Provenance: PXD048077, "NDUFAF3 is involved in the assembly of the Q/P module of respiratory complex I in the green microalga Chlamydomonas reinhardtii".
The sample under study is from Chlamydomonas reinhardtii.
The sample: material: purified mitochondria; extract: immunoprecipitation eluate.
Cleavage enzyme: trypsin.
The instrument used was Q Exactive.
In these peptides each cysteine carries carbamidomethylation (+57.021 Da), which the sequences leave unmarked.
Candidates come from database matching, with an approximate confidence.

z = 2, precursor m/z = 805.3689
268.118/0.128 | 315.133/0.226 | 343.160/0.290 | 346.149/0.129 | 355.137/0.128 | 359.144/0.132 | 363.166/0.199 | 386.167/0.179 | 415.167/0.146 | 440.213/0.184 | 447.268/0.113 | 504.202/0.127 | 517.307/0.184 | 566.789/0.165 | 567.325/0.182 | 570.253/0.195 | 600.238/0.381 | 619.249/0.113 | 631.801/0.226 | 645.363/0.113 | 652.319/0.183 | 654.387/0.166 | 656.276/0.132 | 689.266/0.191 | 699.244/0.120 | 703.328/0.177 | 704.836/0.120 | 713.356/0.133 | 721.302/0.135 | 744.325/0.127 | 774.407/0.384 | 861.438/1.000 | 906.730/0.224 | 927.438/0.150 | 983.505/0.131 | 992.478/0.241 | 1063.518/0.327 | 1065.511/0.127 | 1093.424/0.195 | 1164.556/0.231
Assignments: {"y5": 517.307, "y6": 645.363, "y7": 774.407, "y8": 861.438, "y9": 992.478, "y10": 1063.518, "y11": 1164.556, "b10": 1093.424, "y13-H2O++": 703.328, "b6-H2O": 600.238}
Proposed sequence: DAQMTAMSEQAASLR (firm)
PTMs: none; Monoisotopic mass: 1608.7236 Da; Mass error: -0.2 ppm; Share of listed intensity explained: 40%; Bonds covered: 7 of 14; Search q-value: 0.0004; Protein's organism: Chlamydomonas reinhardtii; Residues whose order the peaks leave open: D1-M4, A11-R15